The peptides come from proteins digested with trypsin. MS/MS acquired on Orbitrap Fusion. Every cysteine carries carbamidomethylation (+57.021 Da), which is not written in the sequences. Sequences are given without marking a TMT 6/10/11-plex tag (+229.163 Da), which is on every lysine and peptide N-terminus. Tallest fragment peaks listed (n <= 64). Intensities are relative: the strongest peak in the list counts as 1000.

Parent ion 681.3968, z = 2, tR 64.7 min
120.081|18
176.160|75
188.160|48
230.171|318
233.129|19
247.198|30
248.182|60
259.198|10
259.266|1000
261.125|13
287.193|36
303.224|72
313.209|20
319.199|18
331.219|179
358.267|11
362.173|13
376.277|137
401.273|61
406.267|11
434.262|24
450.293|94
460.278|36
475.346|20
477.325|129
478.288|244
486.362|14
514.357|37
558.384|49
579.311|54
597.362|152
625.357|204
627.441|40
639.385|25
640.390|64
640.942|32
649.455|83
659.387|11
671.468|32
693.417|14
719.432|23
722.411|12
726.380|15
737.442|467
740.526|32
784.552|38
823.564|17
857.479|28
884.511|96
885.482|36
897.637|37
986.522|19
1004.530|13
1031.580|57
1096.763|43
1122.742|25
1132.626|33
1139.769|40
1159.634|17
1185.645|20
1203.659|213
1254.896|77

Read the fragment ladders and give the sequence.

Charge 2+ and m/z 681.3968 put the neutral mass of the precursor at 1360.779 Da.

In the y series, reading runs from the C-terminus and begins at water plus a proton (19.018):
y1 376.277: +357.259 = K(+229.16)
y2 477.325: +101.048 = T
y3 640.390: +163.065 = Y
y4 737.442: +97.052 = P
y5 884.511: +147.069 = F
y6 1031.580: +147.069 = F
Last y -> MH+ (whole peptide): 330.21 = T with the terminal +229.16

b ladder, starting at 1.007 for a proton, read from the N-terminus:
b1 331.219: +330.212 = T with the terminal +229.16
b2 478.288: +147.069 = F
b3 625.357: +147.069 = F
b4 722.411: +97.054 = P
b5 885.482: +163.071 = Y
b6 986.522: +101.040 = T
From the final b ion to the whole peptide (MH+ minus water): 357.25 = K(+229.16)

matched_peptide = TFFPYTK; calculated_mass = 1360.780 Da.

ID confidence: firm
Fragment ions: 120.081 imm F; 230.171 whole tag; 233.129 internal PY-CO; 261.125 internal PY; 303.224 a1; 331.219 b1; 358.267 y1-H2O; 362.173 internal PYT; 376.277 y1; 450.293 a2; 460.278 b2-H2O; 477.325 y2; 478.288 b2; 597.362 a3; 625.357 b3; 640.390 y3; 719.432 y4-H2O; 722.411 b4; 737.442 y4; 857.479 a5; 884.511 y5; 885.482 b5; 986.522 b6; 1031.580 y6